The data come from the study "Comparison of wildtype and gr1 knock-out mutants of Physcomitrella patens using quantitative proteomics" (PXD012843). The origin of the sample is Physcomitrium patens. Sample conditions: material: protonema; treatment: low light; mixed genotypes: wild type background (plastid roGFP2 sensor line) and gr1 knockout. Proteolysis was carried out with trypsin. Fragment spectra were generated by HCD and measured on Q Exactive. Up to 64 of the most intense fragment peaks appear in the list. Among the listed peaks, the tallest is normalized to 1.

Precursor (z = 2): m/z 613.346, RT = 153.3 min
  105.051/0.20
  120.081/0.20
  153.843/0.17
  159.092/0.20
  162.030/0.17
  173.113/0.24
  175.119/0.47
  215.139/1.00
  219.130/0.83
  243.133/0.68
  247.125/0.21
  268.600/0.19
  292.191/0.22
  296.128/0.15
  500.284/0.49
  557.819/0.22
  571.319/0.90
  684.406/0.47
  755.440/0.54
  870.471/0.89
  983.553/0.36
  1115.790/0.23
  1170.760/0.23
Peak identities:
175.119 y1 +R
500.284 y4 +PLD
571.319 y5 +A
684.406 y6 +I
755.440 y7 +A
870.471 y8 +D
983.553 y9 +L
243.133 b2 +EL
215.139 a2
Candidate: ELLDAIAPLDR, high, 99%
Molecular formula: C54H92N14O18
Calculated mass: 1224.6714 Da
Explained intensity: 63%
Source protein: Plastid lipid-associated protein/fibrillin conserved domain-containing protein (LOC112276023, A0A2K1IJI4)
Species: Physcomitrium patens
Observed mass: 1224.677 Da